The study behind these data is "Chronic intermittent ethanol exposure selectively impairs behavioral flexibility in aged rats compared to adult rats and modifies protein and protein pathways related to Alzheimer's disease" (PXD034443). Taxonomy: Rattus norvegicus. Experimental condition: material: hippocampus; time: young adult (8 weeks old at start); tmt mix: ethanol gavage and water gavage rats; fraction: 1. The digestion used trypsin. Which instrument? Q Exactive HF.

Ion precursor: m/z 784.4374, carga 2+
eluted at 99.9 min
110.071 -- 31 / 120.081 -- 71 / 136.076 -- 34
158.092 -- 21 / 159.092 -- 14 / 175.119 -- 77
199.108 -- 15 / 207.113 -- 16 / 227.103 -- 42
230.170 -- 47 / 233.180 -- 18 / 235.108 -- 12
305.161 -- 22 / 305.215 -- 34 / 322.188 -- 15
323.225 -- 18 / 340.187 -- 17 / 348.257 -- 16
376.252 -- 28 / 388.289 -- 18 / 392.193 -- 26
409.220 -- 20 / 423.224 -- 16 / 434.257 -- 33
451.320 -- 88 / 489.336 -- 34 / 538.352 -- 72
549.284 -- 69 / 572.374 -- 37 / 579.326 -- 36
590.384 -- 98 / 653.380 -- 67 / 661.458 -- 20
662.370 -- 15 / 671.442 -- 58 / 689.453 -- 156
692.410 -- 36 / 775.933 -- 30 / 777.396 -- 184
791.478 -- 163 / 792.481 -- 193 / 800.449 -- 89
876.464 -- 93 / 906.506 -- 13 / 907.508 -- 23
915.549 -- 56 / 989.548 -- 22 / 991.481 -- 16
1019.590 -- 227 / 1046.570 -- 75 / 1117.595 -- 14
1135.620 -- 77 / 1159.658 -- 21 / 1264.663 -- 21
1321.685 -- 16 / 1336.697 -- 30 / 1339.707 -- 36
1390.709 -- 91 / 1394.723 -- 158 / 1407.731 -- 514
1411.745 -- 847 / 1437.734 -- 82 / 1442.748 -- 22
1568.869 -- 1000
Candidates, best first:
* [TMTpro]-EDLDVLGLSFR, probability 99%
Modifications: a TMTpro tag on the N-terminus; Molecular formula: C64[13C]7H115N15[15N]2O22; Calculated mass: 1566.8578 Da; Precursor mass error: +1.6 ppm; Intensity explained: 23%; Bonds covered: 10 of 10; Protein: Beta-arrestin-2 (Arrb2, P29067); Order not fixed by the main ion series: none
Ions assigned:
110.071 -- 31 ? / 120.081 -- 71 Imm-F / 136.076 -- 34 ?
158.092 -- 21 y(1)-NH3 / 159.092 -- 14 ? / 175.119 -- 77 y(1)
199.108 -- 15 ? / 207.113 -- 16 ? / 227.103 -- 42 ?
230.170 -- 47 ? / 233.180 -- 18 ? / 235.108 -- 12 ?
305.161 -- 22 y(2)-NH3 / 305.215 -- 34 whole tag / 322.188 -- 15 y(2)
323.225 -- 18 ? / 340.187 -- 17 ? / 348.257 -- 16 ?
376.252 -- 28 ? / 388.289 -- 18 ? / 392.193 -- 26 y(3)-NH3
409.220 -- 20 y(3) / 423.224 -- 16 ? / 434.257 -- 33 b(1)
451.320 -- 88 ? / 489.336 -- 34 ? / 538.352 -- 72 ?
549.284 -- 69 b(2) / 572.374 -- 37 ? / 579.326 -- 36 y(5)
590.384 -- 98 ? / 653.380 -- 67 ? / 661.458 -- 20 ?
662.370 -- 15 b(3) / 671.442 -- 58 ? / 689.453 -- 156 ?
692.410 -- 36 y(6) / 775.933 -- 30 ? / 777.396 -- 184 b(4)
791.478 -- 163 y(7) / 792.481 -- 193 ? / 800.449 -- 89 ?
876.464 -- 93 b(5) / 906.506 -- 13 y(8) / 907.508 -- 23 ?
915.549 -- 56 ? / 989.548 -- 22 b(6) / 991.481 -- 16 ?
1019.590 -- 227 y(9) / 1046.570 -- 75 b(7) / 1117.595 -- 14 y(10)-NH3
1135.620 -- 77 ? / 1159.658 -- 21 b(8) / 1264.663 -- 21 ?
1321.685 -- 16 ? / 1336.697 -- 30 ? / 1339.707 -- 36 ?
1390.709 -- 91 ? / 1394.723 -- 158 ? / 1407.731 -- 514 ?
1411.745 -- 847 ? / 1437.734 -- 82 ? / 1442.748 -- 22 ?
1568.869 -- 1000 ?